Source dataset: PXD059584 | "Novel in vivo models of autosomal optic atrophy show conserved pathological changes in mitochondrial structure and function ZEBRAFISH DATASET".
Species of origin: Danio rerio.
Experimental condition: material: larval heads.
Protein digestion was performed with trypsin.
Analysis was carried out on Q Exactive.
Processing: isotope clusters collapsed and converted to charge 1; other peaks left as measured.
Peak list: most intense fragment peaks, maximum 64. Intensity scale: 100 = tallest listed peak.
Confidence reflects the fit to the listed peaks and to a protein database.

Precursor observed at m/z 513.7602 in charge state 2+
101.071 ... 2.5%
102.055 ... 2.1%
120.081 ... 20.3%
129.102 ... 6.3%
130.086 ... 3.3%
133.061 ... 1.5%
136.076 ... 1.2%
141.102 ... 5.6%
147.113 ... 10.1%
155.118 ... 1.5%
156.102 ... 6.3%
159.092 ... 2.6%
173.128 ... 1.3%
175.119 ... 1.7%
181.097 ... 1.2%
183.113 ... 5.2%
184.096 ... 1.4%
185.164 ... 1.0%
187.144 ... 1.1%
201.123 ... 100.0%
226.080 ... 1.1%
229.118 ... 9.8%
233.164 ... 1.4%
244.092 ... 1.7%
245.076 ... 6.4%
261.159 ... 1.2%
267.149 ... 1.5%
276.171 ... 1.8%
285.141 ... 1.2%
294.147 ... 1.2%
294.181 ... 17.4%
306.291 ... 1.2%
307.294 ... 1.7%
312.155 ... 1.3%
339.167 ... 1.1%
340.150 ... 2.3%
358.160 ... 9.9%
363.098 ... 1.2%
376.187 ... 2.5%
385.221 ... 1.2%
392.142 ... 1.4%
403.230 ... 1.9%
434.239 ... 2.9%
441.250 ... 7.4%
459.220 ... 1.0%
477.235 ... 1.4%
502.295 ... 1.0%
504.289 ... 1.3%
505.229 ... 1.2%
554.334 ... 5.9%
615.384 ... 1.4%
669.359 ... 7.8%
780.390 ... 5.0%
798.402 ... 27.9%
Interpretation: DIEDLFFK - very high, 99%
Mods: none | Calculated monoisotopic mass: 1025.5070 Da | Share of listed intensity explained: 80% | Bonds covered: 6 of 7 | Order taken from the database: D1-I2
What each peak is:
  201.123 a2
  798.402 y6
  120.081 imm(F)
  294.181 y2
  147.113 y1
  358.160 b3
  229.118 b2
  669.359 y5
  441.250 y3
  245.076 internal ED
  129.102 y1-18
  554.334 y4
  780.390 y6-18
  130.086 y1-17
  376.187 internal DLF
  340.150 b3-18
  102.055 imm(E)
  276.171 y2-18
  233.164 internal LF-28
  261.159 internal LF
  505.229 internal EDLF